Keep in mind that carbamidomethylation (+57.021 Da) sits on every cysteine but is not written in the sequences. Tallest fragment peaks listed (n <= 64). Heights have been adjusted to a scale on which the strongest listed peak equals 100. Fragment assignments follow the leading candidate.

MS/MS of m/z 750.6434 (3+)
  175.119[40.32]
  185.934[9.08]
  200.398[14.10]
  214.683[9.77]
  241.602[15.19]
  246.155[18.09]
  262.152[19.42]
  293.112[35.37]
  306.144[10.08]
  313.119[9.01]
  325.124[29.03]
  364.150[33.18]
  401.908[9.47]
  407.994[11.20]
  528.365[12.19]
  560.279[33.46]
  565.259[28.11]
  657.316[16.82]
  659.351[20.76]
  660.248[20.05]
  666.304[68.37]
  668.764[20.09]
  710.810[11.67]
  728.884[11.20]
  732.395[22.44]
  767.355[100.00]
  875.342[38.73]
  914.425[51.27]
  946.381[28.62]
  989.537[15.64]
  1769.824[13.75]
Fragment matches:
m/z 175.119: y1
m/z 262.152: y2
m/z 565.259: y5
m/z 666.304: y6
m/z 767.355: y7
m/z 914.425: y8
m/z 325.124: b3
m/z 875.342: b7
m/z 946.381: b8
m/z 668.764: b11^2
m/z 660.248: b11-NH3^2
m/z 364.150: internal YAE
Sequences that fit: {"[Carbamyl]-SGHWSNYAENM[Oxidation]FTTSSESR": "medium"}

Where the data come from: The origin of the sample is Pseudomonas aeruginosa BWHPSA046. Protease: trypsin. MS instrument: Q Exactive Plus. Processing: isotope clusters collapsed and converted to charge 1; other peaks left as measured.